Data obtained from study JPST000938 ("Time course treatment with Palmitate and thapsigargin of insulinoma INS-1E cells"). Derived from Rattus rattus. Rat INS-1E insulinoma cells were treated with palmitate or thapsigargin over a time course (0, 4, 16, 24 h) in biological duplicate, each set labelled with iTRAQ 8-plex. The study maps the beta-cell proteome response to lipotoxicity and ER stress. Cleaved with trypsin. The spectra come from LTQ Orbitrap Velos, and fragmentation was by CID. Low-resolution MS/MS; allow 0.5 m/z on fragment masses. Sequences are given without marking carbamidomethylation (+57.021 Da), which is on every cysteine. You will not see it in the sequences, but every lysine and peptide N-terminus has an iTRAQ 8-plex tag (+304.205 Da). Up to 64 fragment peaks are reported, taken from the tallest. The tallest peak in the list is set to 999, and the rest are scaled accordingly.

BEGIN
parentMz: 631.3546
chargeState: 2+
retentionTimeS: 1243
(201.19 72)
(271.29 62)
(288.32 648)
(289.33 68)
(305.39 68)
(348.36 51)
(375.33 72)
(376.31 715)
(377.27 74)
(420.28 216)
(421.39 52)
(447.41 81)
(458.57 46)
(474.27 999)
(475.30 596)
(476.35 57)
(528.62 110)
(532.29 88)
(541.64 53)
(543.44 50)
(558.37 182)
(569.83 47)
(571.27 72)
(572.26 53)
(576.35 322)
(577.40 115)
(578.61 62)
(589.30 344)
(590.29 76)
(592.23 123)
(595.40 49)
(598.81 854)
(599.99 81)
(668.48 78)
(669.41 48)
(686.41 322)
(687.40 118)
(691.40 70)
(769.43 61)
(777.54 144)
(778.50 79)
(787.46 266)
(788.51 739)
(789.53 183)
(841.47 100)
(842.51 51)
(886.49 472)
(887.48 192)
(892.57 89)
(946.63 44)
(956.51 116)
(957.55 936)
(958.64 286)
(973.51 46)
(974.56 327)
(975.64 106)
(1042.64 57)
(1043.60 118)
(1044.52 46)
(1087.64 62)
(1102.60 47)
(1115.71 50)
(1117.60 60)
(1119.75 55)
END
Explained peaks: 271.29 [y2-NH3] | 288.32 [y2] | 348.36 [a1] | 376.31 [b1] | 377.27 [b1 M+1] | 447.41 [a2] | 474.27 [y4] | 558.37 [b3-H2O] | 571.27 [y5-H2O] | 576.35 [b3] | 577.40 [b3 M+1] | 589.30 [y5] | 590.29 [y5 M+1] | 668.48 [y6-H2O] | 686.41 [y6] | 687.40 [y6 M+1] | 769.43 [y7-H2O] | 787.46 [y7] | 788.51 [b5] | 789.53 [b5 M+1] | 886.49 [y8] | 887.48 [y8 M+1] | 946.63 [a7] | 956.51 [b7-H2O] | 957.55 [b7-NH3] | 958.64 [b7-NH3 M+1] | 974.56 [b7] | 975.64 [b7 M+1] | 1087.64 [b8]
Likeliest peptide: AVTPN(deam)GEIR
Confidence: high, 99%
Other candidates: none found
PTMs: deamidation on N5; Formula: C47[13C]7H92N15[15N]O18; Theoretical neutral mass: 1260.6981 Da; Bond coverage: 7 of 8; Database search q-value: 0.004; Residues the ladder does not order: G6-E7